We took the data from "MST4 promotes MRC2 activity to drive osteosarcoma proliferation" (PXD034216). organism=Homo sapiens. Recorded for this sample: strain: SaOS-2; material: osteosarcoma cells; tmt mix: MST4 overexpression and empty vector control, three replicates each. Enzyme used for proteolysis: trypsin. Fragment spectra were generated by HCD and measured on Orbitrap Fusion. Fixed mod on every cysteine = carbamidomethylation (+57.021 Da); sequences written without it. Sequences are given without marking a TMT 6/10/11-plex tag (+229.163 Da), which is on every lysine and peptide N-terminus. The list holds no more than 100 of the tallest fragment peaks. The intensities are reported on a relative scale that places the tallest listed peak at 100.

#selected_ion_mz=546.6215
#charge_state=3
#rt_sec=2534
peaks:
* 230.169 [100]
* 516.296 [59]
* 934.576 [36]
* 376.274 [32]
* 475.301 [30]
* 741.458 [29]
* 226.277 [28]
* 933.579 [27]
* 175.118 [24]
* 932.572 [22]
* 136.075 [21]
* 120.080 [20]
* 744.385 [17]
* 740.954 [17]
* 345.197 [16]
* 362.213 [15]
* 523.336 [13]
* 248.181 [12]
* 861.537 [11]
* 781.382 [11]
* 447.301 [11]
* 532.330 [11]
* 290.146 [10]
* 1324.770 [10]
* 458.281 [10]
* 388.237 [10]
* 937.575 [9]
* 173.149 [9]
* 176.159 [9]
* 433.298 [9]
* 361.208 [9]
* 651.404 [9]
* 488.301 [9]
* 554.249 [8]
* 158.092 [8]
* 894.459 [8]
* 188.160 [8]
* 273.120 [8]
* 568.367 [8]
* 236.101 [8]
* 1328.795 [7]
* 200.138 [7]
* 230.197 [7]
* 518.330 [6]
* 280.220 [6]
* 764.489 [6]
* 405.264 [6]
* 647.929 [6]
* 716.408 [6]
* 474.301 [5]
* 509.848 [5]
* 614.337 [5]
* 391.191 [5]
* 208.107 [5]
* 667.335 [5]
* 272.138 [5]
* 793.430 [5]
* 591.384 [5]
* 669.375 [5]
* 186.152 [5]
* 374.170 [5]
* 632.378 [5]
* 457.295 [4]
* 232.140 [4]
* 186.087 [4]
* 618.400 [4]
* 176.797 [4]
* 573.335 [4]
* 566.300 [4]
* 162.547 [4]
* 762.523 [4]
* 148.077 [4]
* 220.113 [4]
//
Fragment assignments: y1 175.118, y2 290.146, y3 391.191, y4 554.249, y5 667.335, y6 781.382, y7 894.459, b2 388.237, b3 516.296, b5 744.385, y1-NH3 158.092, y2-H2O 272.138, y2-NH3 273.120, y3-NH3 374.170, a3 488.301, Imm-Y 136.075, whole tag 230.169
Best match: TGQPMINLYTDR
How sure: 0.99
Not ruled out: none found
Formula: C68[13C]4H117N18[15N]O22S; Calculated mass: 1636.8446 Da; Precursor error: -1.2 ppm; Backbone bonds with an ion: 9 of 11; Protein: RNA-binding protein FUS (FUS, P35637); Taxon: Homo sapiens; Stretches of unproven order: T1-G2, P4-M5